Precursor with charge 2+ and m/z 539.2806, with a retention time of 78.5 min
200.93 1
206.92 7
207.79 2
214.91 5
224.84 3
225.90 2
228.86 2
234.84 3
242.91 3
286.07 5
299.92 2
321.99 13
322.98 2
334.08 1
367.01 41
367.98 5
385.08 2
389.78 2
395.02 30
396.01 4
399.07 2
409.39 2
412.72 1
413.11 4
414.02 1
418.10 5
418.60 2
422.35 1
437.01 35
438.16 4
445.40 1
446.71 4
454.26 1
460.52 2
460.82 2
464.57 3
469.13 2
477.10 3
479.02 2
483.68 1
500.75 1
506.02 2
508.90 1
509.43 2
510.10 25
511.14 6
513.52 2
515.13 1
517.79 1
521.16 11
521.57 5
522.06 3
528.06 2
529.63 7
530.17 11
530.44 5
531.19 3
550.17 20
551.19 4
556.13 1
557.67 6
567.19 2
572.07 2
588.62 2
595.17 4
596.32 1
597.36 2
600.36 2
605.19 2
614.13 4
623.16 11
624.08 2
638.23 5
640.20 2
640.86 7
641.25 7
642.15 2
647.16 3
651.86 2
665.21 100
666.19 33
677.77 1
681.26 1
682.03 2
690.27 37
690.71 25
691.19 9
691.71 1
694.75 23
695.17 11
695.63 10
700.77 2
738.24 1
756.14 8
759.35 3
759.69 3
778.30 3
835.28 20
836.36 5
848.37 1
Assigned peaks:
321.99 → y2 +FR
437.01 → y3 +D
550.17 → y4 +I
665.21 → y5 +D
778.30 → y6 +L
835.28 → y7 +G
418.10 → y7++
242.91 → b2 +EL
413.11 → b4 +GL
528.06 → b5 +D
641.25 → b6 +I
756.14 → b7 +D
647.16 → y5-H2O
395.02 → b4-H2O
510.10 → b5-H2O
623.16 → b6-H2O
214.91 → a2
385.08 → a4
530.17 → precursor-H2O++
396.01 → b4-H2O M+1
414.02 → b4 M+1
438.16 → y3 M+1
511.14 → b5-H2O M+1
551.19 → y4 M+1
624.08 → b6-H2O M+1
642.15 → b6 M+1
666.19 → y5 M+1
836.36 → y7 M+1
Suggested sequence: ELGLDIDFR (50%); else ELGIDIDFR (50%)
Leucine and isoleucine cannot be told apart here.
Observed mass: 1076.547 Da

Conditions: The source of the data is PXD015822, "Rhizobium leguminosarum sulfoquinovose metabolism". The sample was taken from Rhizobium cf. leguminosarum. Sample conditions: material: whole cell lysate; treatment: sulfoquinovose. The proteins underwent trypsin digestion. Fragmentation was carried out by CID, with LTQ Orbitrap Elite as the instrument. The fragment scans are low resolution (about ±0.5 m/z).